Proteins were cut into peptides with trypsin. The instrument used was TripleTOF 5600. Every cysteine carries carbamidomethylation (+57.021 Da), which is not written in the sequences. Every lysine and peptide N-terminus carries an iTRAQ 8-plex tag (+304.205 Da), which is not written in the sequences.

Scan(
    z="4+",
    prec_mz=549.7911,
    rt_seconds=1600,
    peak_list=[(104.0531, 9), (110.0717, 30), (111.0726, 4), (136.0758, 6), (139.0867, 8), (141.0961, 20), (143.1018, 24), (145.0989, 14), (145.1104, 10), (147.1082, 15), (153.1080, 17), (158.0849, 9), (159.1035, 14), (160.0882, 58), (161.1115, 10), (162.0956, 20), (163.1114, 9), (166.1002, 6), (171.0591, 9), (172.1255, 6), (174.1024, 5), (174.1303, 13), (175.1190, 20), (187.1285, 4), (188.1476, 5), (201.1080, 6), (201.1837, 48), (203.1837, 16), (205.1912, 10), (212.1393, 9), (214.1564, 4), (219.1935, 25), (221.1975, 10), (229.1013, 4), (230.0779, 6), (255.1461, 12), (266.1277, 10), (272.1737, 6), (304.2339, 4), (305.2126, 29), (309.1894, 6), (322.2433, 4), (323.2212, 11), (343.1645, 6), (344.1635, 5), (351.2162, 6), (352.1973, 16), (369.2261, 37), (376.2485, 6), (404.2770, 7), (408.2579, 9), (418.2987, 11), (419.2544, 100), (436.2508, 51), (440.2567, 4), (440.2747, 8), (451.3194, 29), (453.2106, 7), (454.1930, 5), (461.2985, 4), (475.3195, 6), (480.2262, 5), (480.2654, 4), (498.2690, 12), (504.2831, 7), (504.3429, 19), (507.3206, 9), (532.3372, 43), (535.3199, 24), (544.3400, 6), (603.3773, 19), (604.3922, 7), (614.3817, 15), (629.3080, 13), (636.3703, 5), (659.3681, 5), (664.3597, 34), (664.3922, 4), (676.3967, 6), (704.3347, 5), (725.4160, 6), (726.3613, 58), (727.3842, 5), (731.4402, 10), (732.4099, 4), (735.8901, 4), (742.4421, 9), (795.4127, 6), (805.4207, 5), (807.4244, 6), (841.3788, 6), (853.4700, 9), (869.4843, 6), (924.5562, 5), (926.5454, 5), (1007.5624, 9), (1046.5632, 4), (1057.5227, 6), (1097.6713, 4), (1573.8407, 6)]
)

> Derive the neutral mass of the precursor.
That works out to 2195.135 Da: (m/z − 1.00728) × 4.

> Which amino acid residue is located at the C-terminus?
Arginine (R)

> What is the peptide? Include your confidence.
MVEMQKDPMEPPR
Chance of being right: 99%

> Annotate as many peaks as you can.
726.3613  y6
436.2508  b1
369.2261  y3
664.3597  b3
305.2126  whole tag
535.3199  b2
175.1190  y1
352.1973  y3-NH3
629.3080  y5
255.1461  y2-NH3
498.2690  y4
408.2579  a1
104.0531  immonium M
507.3206  a2
841.3788  y7
676.3967  int QKD
795.4127  b4
351.2162  y3-H2O
272.1737  y2
636.3703  a3
727.3842  b7-NH3++
480.2654  y4-H2O
735.8901  b7++

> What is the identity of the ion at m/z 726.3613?
m/z 726.3613 = y6; the last 6 residues (PMEPPR), charge 1+.

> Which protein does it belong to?
SNW domain-containing protein 1 (Snw1, A0A0B4J1E2), residues 199 to 211.

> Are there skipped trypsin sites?
The number of missed sites is 1: after K6.